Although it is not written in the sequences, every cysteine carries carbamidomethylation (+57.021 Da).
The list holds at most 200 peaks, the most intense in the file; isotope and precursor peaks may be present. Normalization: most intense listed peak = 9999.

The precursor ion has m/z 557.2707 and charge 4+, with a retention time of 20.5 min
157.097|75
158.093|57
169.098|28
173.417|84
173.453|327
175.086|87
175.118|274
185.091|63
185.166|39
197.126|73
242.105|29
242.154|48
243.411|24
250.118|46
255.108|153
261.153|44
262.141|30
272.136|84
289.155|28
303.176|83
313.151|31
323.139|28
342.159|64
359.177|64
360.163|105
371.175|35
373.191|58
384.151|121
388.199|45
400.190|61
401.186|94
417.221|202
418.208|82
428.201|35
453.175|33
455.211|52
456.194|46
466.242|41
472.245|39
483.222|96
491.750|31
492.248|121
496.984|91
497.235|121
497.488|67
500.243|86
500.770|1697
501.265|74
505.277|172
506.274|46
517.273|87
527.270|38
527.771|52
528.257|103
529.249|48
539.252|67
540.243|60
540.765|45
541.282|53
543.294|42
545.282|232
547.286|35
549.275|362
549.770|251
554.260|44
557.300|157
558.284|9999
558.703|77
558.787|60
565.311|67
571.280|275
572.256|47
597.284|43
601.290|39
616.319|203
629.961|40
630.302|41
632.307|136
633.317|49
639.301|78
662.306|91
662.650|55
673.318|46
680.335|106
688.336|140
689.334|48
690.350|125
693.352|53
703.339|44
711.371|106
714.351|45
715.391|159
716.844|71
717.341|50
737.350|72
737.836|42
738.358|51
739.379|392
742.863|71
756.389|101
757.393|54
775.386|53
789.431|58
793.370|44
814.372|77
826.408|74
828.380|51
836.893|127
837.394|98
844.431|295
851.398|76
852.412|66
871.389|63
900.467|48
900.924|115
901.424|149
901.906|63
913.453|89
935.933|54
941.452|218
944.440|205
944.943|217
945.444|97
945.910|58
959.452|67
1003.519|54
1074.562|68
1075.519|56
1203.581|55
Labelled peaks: y2 +DK 262.141 | y5 +RDE 662.306 | y6 +L 775.386 | y6 2+ 388.199 | y8 +VE 1003.519 | y9 +A 1074.562 | y10 +E 1203.581 | y12 2+ +SH 714.351 | y13 2+ +G 742.863 | y14 2+ +T 793.370 | y14 3+ 529.249 | y15 2+ +S 836.893 | y17 2+ +GA 900.924 | y18 2+ +S 944.440 | y18 3+ 629.961 | y19 4+ +P 496.984 | b3 +AAV 242.154 | y15-NH3 2+ 828.380 | y18-NH3 2+ 935.933 | b18-NH3 2+ 852.412 | y19 4+ isotope 497.235 | y19 4+ 2nd isotope 497.488 | y15 2+ isotope 837.394 | y17 2+ isotope 901.424 | y18 2+ isotope 944.943 | y18 2+ 2nd isotope 945.444
Proposed sequence: AAVPSGASTGSHEAVELRDEDK, strong, 90%
Mods: none; Bonds covered: 13 of 21; Protein match: Enolase (eno, Q8RI55); Location: 35-56; Organism: Fusobacterium nucleatum; Order not fixed by the main ion series: A1-V3, G6-A7, S11-H12, V15-E16, R18-E20, D21-K22

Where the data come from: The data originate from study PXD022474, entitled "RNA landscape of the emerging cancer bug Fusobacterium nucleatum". Organism: Fusobacterium nucleatum subsp. nucleatum ATCC 23726. Conditions of this sample: strain: ATCC 23726. The protein sample was treated with trypsin for digestion. Precursors were fragmented using HCD; instrument: Orbitrap Fusion.